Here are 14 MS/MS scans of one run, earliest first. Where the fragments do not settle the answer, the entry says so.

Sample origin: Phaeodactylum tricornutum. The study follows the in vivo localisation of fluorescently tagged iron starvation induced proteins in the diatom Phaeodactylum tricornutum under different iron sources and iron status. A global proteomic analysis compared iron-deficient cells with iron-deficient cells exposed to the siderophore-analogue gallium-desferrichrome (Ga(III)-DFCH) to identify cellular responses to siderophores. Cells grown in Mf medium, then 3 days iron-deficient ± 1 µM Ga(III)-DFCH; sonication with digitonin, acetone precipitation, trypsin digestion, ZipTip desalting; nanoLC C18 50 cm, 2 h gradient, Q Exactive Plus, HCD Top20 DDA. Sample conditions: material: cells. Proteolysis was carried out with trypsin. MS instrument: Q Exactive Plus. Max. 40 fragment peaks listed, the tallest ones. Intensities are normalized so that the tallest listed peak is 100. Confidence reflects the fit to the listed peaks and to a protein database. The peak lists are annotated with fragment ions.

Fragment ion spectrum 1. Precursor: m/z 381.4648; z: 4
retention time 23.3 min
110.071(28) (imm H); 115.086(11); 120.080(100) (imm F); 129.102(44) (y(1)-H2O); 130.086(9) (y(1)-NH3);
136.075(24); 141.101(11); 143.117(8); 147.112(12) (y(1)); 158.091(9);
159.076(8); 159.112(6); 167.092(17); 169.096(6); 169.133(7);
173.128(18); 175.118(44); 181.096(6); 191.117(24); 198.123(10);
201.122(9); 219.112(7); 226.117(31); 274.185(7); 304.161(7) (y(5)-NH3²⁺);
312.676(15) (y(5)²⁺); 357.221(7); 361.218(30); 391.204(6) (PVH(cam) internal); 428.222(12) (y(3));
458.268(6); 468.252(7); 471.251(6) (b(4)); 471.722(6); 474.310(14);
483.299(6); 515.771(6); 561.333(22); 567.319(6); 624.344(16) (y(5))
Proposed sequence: IKNDPLFAPVH(cam)SK, possible, 40%; or other, possible, 60%

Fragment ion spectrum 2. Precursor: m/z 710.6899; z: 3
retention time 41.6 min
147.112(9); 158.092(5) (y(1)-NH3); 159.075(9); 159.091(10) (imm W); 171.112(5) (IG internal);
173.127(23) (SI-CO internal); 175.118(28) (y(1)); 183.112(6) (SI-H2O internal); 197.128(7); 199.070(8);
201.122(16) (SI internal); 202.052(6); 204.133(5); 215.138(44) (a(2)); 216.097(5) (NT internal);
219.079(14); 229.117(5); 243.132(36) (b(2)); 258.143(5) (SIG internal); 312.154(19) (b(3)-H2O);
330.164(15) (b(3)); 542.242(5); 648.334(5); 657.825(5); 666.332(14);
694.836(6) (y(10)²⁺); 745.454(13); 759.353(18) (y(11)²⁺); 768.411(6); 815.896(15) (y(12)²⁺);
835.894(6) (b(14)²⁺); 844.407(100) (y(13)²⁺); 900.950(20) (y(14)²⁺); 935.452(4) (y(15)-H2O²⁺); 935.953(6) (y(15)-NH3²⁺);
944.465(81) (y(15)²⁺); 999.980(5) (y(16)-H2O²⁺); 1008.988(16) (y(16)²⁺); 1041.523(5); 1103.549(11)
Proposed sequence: LESIGLENTE(cam)ENRQVWR, unlikely, 30%; or LESIGLENTEE(cam)NRQVWR, unlikely, 30%; or LESIGLE(cam)NTEENRQVWR, unlikely, 15%; or other, unlikely, 25%

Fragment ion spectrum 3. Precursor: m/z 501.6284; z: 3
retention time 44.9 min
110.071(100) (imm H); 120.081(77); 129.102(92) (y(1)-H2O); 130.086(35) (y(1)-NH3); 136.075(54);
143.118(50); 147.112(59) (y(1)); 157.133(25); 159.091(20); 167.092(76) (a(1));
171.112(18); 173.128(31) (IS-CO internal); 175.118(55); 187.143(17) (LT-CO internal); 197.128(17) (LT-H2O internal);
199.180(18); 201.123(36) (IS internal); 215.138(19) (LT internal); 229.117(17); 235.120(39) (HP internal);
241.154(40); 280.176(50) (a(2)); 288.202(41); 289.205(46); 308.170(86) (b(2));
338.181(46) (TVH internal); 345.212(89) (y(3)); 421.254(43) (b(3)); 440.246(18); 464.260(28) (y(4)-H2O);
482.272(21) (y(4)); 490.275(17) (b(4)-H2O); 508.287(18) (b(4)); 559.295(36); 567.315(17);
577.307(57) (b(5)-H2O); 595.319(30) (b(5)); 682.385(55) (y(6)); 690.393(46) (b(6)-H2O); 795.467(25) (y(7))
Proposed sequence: (cam)-HLISSLLTVHPTK, possible, 50%; or H(cam)LISSLLTVHPTK, unlikely, 25%; or other, unlikely, 25%

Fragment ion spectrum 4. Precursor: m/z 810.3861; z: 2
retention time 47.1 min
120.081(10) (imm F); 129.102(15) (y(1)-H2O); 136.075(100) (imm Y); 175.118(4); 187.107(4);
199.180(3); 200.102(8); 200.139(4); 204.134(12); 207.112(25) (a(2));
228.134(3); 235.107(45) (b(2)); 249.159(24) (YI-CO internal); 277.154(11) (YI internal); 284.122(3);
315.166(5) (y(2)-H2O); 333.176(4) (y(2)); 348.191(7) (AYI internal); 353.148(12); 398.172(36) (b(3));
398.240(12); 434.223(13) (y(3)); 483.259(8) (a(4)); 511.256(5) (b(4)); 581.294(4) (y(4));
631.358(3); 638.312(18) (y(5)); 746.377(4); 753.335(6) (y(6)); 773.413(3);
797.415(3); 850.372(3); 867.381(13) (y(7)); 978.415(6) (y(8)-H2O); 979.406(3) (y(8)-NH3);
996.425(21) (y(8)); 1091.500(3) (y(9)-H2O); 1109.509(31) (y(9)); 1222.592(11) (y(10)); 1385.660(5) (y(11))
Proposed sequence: YAYIIENDGFTE(cam)K, possible, 40%; or YAYIIENDGFTEK(cam), unlikely, 35%; or other, unlikely, 25%

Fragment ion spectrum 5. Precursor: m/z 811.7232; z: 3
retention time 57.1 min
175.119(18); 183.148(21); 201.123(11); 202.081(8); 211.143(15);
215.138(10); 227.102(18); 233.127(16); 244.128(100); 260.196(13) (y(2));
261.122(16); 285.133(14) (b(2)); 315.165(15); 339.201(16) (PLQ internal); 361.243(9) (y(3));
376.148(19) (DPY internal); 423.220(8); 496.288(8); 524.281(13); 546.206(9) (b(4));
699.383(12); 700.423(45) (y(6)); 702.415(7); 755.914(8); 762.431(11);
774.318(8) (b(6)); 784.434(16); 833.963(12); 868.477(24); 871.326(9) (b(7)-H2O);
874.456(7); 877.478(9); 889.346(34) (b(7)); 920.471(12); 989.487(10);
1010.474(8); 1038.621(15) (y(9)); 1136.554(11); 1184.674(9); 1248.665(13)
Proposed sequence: HFTC(cam)IDDPYDEPLQPEITLK with an M+2 precursor, probable, 90%

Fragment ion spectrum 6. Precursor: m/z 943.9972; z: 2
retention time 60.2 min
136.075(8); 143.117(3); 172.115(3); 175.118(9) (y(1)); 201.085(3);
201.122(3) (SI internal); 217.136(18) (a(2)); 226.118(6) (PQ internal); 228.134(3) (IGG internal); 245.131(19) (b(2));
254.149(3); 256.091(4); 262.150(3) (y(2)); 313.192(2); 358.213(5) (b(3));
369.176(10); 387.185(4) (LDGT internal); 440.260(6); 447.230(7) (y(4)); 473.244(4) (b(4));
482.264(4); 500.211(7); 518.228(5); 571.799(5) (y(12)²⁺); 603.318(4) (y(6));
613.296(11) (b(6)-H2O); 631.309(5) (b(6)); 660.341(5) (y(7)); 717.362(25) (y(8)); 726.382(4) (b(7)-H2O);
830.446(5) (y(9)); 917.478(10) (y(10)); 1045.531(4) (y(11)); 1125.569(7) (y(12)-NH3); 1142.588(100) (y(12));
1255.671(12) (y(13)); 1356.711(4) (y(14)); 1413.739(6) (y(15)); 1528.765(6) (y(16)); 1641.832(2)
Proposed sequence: MLLDGTLPQSIGGGVGQSR with an M+1 precursor, confident, 99%

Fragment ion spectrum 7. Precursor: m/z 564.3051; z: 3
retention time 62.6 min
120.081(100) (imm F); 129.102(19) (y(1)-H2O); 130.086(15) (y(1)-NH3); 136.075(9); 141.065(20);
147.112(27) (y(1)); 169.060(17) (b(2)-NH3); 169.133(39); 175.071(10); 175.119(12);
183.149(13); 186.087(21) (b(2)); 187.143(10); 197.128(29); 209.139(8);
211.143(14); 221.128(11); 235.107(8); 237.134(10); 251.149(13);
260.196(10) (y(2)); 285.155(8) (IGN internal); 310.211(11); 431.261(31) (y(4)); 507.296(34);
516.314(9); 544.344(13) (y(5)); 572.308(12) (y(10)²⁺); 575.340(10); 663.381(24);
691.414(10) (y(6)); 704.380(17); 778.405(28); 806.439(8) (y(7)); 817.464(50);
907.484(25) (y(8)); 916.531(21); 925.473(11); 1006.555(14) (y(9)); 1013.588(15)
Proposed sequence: ANTFLHVTDFIGNLK with an M+1 precursor, confident, 99%

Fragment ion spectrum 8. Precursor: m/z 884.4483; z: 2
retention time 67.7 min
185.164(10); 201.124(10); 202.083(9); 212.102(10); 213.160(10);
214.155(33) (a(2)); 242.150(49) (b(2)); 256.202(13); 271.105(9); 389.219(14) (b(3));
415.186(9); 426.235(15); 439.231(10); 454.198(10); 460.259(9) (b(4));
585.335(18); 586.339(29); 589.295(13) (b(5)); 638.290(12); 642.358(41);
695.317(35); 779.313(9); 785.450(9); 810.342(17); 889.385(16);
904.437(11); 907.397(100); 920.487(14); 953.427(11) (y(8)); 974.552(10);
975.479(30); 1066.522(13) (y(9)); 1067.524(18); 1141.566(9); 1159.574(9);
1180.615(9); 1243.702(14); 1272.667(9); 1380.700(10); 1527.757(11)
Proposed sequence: (cam)-LAFAEILNTENNFSK, possible, 40%; or other, possible, 60%

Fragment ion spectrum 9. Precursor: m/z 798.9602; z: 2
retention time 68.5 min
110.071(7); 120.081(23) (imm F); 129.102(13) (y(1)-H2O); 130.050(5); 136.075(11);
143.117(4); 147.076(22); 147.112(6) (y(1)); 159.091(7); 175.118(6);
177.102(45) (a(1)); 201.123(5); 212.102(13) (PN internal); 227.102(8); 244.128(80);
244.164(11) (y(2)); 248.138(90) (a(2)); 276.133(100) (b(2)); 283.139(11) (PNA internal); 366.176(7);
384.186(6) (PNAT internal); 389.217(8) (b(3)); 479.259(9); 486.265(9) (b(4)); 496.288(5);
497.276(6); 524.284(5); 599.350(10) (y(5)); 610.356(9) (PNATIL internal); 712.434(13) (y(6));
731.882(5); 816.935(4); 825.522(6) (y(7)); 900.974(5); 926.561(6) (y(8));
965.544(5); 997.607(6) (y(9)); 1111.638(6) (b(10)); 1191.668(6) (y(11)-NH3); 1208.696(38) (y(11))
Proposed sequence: (cam)-FALPNATILLNQPK, likely, 70%; or other, unlikely, 30%

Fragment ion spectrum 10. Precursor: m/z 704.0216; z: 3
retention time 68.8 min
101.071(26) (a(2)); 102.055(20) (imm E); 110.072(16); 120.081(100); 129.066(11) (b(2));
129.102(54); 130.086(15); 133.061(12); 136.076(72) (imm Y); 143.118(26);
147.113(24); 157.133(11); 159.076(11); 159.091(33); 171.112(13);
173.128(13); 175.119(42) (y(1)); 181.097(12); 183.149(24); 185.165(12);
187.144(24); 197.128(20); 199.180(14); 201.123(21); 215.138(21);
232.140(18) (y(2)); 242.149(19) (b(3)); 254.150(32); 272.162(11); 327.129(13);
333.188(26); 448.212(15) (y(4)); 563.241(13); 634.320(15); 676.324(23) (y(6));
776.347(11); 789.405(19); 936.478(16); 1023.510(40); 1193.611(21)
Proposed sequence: AGLVYSITEDIRDDITDGR with an M+1 precursor, likely, 75%; or other, unlikely, 25%

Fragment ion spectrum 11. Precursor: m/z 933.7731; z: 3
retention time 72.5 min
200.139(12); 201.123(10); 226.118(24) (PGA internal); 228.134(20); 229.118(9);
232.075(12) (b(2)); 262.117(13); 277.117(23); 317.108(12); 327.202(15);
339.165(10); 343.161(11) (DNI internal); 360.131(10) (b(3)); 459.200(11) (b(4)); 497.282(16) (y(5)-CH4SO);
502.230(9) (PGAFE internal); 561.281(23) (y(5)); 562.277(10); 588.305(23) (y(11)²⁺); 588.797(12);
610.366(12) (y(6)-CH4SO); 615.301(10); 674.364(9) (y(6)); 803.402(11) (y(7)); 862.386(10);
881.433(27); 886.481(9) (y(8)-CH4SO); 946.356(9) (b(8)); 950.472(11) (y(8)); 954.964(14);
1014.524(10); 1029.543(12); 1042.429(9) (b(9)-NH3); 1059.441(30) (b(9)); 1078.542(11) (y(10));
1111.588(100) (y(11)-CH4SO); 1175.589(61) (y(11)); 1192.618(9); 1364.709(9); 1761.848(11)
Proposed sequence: AC(cam)QVEEDNIFETSVPGAFELPM(ox)AAR with an M+2 precursor, probable, 85%; or other, unlikely, 15%

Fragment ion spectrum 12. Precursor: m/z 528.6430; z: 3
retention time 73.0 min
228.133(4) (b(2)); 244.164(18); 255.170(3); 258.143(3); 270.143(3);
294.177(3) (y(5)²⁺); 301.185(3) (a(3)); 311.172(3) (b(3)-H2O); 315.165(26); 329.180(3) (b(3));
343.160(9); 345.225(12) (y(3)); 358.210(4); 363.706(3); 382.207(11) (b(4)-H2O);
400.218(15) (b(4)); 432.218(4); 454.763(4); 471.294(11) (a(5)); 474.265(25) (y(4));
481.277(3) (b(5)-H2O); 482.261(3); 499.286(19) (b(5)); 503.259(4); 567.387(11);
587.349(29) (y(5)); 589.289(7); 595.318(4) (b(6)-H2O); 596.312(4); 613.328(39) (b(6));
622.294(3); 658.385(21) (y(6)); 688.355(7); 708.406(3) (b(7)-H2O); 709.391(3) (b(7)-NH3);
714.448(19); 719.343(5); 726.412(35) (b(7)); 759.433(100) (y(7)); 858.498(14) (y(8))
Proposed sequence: (cam)-LGTAVNLVTALEAVR, likely, 65%; or other, unlikely, 35%

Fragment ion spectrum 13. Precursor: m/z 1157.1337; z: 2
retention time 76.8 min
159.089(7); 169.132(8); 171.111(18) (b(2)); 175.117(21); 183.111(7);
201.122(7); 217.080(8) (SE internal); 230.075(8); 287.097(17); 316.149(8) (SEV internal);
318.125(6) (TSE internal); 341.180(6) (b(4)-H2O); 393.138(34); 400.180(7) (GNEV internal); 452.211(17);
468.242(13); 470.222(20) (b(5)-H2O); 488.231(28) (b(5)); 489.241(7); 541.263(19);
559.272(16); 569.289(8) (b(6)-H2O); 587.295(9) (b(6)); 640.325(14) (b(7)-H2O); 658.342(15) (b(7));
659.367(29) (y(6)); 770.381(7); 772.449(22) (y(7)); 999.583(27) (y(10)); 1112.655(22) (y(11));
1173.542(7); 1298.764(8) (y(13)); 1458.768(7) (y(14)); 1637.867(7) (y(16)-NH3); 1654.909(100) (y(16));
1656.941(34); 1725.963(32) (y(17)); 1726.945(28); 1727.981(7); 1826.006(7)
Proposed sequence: VATSEVAPVC(cam)SVLGGIIGNEVIK with an M+1 precursor, probable, 90%

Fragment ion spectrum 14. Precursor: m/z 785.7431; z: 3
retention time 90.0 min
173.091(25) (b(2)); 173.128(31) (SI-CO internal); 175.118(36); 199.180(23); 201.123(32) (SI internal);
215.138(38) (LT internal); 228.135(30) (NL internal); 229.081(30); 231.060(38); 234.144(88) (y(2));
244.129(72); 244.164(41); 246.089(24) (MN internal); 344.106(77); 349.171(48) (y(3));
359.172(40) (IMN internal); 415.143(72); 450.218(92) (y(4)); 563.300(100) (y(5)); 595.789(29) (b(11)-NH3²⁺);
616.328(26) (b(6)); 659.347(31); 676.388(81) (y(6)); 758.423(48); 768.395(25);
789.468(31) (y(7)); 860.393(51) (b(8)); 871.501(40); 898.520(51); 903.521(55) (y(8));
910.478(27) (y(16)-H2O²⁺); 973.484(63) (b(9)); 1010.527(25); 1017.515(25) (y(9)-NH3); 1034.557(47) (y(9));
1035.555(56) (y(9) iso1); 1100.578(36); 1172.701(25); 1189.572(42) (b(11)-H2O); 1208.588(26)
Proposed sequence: ATSEKVDELFSIMNLILTDSK with an M+1 precursor, confident, 99%